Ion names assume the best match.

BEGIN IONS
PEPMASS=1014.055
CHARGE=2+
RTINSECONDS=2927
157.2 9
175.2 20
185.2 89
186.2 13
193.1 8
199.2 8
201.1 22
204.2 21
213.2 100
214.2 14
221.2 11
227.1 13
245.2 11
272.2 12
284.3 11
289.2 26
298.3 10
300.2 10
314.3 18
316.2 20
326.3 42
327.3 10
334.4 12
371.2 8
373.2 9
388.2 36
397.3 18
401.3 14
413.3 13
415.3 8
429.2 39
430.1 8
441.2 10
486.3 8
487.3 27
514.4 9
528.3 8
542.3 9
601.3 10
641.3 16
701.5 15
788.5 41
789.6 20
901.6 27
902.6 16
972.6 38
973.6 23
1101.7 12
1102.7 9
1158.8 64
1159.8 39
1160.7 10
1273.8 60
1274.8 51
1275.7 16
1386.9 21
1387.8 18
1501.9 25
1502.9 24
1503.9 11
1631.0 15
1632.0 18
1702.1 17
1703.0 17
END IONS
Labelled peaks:
- 175.2: y1
- 289.2: y2
- 388.2: y3
- 487.3: y4
- 701.5: y6
- 788.5: y7
- 901.6: y8
- 972.6: y9
- 1101.7: y10
- 1158.8: y11
- 1273.8: y12
- 1386.9: y13
- 1501.9: y14
- 1631.0: y15
- 213.2: b2
- 326.3: b3
- 397.3: b4
- 641.3: b6
- 528.3: b10^2
- 157.2: y1-H2O
- 272.2: y2-NH3
- 371.2: y3-NH3
- 542.3: y10-H2O^2
- 185.2: a2
- 298.3: a3
- 789.6: y7 13C
- 902.6: y8 13C
- 973.6: y9 13C
- 1102.7: y10 13C
- 1159.8: y11 13C
- 1274.8: y12 13C
- 1387.8: y13 13C
- 1502.9: y14 13C
- 1632.0: y15 13C
Proposed sequence: VIIAEDIDGEALSTLVVNR (confidence 0.99)
Modified residues: none | Calculated monoisotopic mass: 2026.0946 Da | Backbone bonds with an ion: 16 of 18 | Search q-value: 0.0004 | Organism: Apis mellifera | Measured neutral mass: 2026.095 Da | Specificity: one end was not made by the enzyme | Order not fixed by the main ion series: V1-I2, T14-L15

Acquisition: The sample originates from Apis mellifera. The sample: material: hemocytes; extract: cell-surface tryptic shaving peptides. Enzyme: trypsin. Setup: Orbitrap Exploris 240, HCD. Expect fragment mass errors of up to 0.5 m/z.